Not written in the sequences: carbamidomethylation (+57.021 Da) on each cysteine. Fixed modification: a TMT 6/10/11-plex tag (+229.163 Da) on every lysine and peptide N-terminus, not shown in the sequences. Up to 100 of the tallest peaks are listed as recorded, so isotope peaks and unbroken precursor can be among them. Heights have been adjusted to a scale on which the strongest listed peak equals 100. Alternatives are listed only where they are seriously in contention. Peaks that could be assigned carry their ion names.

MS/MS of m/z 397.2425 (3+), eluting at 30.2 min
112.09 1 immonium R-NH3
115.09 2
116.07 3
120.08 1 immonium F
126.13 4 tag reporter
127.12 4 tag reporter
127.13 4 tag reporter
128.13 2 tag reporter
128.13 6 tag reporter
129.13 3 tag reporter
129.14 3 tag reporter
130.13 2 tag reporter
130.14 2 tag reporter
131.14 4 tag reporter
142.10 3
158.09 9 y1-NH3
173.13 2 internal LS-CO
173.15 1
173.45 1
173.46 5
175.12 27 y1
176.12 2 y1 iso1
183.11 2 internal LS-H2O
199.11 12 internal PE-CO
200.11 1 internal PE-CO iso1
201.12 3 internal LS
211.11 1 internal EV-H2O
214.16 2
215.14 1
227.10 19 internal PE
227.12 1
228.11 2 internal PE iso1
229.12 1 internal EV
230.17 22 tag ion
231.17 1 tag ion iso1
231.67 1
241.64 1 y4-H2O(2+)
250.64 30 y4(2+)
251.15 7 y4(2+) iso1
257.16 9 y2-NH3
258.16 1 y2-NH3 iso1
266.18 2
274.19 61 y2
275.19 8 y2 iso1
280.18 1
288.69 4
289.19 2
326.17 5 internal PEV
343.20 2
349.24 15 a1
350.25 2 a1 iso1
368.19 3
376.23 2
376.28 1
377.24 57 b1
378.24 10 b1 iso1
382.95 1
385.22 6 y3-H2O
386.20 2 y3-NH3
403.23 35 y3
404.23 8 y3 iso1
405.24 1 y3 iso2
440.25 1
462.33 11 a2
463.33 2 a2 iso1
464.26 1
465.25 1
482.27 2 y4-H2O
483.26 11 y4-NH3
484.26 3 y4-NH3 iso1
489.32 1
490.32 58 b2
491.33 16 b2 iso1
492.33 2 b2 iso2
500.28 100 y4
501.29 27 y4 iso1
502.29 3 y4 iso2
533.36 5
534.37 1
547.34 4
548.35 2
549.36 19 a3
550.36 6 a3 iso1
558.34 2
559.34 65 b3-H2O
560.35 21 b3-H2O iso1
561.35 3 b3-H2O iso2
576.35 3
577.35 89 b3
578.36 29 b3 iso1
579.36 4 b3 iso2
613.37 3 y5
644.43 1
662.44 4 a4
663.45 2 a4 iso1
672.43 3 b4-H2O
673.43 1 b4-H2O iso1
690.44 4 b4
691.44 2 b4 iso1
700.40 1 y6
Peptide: FLSLPEVR
Probability: 99%
Runners-up: none found
Elemental formula: C53[13C]4H93N12[15N]O14
Calculated mass: 1188.7069 Da
Mass error: -1.1 ppm
Explained intensity: 94%
Bonds covered: 7 of 7
Neutral mass: 1188.706 Da

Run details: Sample: Homo sapiens. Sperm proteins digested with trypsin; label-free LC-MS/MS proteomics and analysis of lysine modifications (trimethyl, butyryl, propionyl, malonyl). Conditions of this sample: material: sperm from semen; clinical group: normal. Digested with trypsin. How were the spectra acquired? On Orbitrap Fusion, using HCD.